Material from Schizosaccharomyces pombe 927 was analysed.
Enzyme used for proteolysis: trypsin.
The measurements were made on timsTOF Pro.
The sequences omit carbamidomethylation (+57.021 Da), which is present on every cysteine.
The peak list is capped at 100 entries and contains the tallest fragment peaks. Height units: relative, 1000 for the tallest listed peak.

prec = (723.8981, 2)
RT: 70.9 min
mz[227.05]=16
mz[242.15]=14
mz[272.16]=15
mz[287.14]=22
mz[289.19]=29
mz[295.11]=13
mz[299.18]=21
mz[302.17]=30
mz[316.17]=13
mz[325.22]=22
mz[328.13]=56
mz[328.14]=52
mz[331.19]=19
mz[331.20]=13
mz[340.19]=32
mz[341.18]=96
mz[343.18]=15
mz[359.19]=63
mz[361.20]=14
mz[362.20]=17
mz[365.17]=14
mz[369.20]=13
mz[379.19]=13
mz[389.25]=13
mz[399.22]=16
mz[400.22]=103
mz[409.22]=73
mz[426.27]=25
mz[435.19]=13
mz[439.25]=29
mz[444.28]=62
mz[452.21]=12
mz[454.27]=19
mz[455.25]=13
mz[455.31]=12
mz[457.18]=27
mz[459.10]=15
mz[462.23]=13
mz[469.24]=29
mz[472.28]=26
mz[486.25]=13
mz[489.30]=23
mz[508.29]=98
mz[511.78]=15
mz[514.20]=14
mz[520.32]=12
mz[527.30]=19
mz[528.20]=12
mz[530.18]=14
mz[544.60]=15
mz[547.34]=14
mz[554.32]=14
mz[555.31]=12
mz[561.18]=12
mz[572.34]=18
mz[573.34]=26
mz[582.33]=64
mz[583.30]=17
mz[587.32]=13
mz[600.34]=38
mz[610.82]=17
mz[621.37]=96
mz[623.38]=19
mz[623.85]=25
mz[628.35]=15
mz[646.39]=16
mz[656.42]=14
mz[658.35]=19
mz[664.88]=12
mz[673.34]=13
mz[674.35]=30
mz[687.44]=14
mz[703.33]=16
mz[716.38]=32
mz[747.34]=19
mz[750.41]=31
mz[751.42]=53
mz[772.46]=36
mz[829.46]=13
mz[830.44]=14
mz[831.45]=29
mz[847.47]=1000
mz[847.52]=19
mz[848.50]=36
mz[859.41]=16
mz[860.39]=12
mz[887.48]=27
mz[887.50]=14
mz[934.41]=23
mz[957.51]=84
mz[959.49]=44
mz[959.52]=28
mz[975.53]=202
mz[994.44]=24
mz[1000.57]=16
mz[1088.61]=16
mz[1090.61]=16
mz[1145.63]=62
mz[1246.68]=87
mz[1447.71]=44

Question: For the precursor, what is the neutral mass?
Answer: Taking the proton mass 1.00728 off the m/z and then multiplying by 2 gives 1445.782 Da.

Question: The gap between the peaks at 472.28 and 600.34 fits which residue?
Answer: The spacing of 128.06 matches glutamine (Q), whose residue mass is 128.06.

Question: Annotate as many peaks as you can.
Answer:
- LQ internal, 242.15
- ITG internal, 272.16
- b3, 302.17
- PEI internal, 340.19
- b4-H2O, 341.18
- b4, 359.19
- TGLQ internal, 400.22
- y3, 409.22
- a5, 444.28
- b5-H2O, 454.27
- b5, 472.28
- y4, 508.29
- a6, 572.34
- b6-H2O, 582.33
- b6-NH3, 583.30
- b6, 600.34
- y5, 621.37
- y11²⁺, 623.85
- y6, 750.41
- y7-H2O, 829.46
- y7-NH3, 830.44
- y7, 847.47
- y8-H2O, 957.51
- y8, 975.53
- y9, 1088.61
- y10, 1145.63
- y11, 1246.68

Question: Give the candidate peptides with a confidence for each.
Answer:
* SITGLQPEIVYAR: confident, 99%

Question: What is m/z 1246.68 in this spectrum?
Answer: The peak at m/z 1246.68 belongs to y11, i.e. the last 11 residues (TGLQPEIVYAR), charge 1+.

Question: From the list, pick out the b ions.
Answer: b3, b4, b5 and b6.

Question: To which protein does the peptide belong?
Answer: Large ribosomal subunit protein uL5m (mrpl7, O14337), residues 155 to 167.

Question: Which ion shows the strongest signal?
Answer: The signal at m/z 847.47 corresponds to y7, namely the last 7 residues (PEIVYAR), charge 1+.